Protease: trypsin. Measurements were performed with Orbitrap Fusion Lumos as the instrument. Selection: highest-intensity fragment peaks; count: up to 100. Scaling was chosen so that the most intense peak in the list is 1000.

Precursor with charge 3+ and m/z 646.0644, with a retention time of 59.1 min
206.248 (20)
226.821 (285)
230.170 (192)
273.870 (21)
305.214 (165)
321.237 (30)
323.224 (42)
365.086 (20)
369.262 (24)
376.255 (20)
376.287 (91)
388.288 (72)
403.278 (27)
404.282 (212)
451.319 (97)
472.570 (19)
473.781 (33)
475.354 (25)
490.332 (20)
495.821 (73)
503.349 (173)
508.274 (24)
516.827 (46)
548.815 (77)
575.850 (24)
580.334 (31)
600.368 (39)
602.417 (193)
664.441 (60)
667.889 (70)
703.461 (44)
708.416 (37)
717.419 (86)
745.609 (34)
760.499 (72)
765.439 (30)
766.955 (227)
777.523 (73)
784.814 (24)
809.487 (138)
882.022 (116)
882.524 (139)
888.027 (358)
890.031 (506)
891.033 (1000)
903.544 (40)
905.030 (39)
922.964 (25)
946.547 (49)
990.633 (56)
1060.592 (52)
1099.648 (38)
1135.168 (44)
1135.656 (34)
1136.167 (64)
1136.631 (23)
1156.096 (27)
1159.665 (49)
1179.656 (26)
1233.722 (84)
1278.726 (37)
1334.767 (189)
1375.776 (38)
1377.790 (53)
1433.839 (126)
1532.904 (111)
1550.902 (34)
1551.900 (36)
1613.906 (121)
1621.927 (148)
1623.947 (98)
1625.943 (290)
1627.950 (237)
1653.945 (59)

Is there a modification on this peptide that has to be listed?
Yes, namely a TMTpro tag on the N-terminus and a TMTpro tag on K11.

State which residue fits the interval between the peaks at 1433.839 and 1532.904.
Subtraction gives 99.065, which matches the residue mass of valine (V) (99.068).

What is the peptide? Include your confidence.
[+304.2071]-VVVTNENVLGK[+304.2071]R 0.99

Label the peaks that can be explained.
305.214: tag ion | 376.287: a1 | 404.282: b1 | 475.354: a2 | 495.821: y6^2+ | 503.349: b2 | 602.417: b3 | 664.441: y3 | 667.889: y9^2+ | 703.461: b4 | 708.416: y10-H2O^2+ | 717.419: y10^2+ | 760.499: y4-NH3 | 766.955: y11^2+ | 777.523: y4 | 946.547: b6 | 990.633: y6 | 1060.592: b7 | 1159.665: b8 | 1233.722: y8 | 1334.767: y9 | 1433.839: y10 | 1532.904: y11

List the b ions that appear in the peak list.
b1, b2, b3, b4, b6, b7 and b8.

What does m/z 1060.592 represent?
The peak at m/z 1060.592 is b7: the first 7 residues (VVVTNEN), charge 1+.

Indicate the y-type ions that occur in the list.
y3, y4, y6, y8, y9, y10 and y11.